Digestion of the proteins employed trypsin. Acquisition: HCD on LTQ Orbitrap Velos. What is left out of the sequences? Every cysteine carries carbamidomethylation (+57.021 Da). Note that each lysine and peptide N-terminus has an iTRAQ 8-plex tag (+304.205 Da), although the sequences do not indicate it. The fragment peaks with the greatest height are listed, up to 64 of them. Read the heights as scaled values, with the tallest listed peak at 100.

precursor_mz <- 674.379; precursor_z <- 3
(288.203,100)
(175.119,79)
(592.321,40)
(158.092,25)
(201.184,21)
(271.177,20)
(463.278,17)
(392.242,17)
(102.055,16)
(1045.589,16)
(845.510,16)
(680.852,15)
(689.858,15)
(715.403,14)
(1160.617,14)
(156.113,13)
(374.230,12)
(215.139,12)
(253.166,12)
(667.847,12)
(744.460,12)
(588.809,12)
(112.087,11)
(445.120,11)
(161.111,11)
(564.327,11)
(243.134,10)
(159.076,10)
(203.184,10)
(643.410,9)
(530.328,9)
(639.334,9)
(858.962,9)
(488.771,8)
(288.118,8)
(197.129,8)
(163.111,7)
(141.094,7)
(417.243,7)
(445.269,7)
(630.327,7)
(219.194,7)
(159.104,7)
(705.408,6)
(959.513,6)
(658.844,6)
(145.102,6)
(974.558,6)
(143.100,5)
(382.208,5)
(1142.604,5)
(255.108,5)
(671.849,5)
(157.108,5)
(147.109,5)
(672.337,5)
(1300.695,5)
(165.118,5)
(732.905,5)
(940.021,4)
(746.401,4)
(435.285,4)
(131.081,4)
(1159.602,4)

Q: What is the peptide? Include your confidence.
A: SAEIRDAETTLLELR, high, 99%

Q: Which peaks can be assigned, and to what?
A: 102.055 imm. E | 112.087 imm. R-NH3 | 157.108 y1-H2O+ | 158.092 y1-NH3+ | 175.119 y1+ | 197.129 int TL-H2O | 215.139 int TL | 243.134 int EI | 271.177 y2-NH3+ | 288.203 y2+ | 392.242 b1+ | 417.243 y3+ | 435.285 a2+ | 445.269 b2-H2O+ | 463.278 b2+ | 488.771 b6++ | 530.328 y4+ | 564.327 a3+ | 588.809 b8++ | 592.321 b3+ | 630.327 b9-H2O++ | 639.334 b9++ | 643.410 y5+ | 680.852 b10-H2O++ | 689.858 b10++ | 705.408 b4+ | 715.403 y12++ | 744.460 y6+ | 746.401 b11++ | 845.510 y7+ | 858.962 b13-NH3++ | 959.513 b6-NH3+ | 974.558 y8+ | 1045.589 y9+ | 1142.604 y10-H2O+ | 1159.602 b8-NH3+ | 1160.617 y10+

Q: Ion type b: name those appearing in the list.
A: b1, b2, b3, b4, b6, b8, b9, b10 and b11.

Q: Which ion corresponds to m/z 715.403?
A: The signal at m/z 715.403 is annotated y12++: the last 12 residues (IRDAETTLLELR), charge 2+.

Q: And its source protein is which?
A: Keratin, type I cytoskeletal 18 (Krt18, Q5BJY9, Rattus norvegicus), residues 279 to 293.

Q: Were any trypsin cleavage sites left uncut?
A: The sequence shows 1: after R5.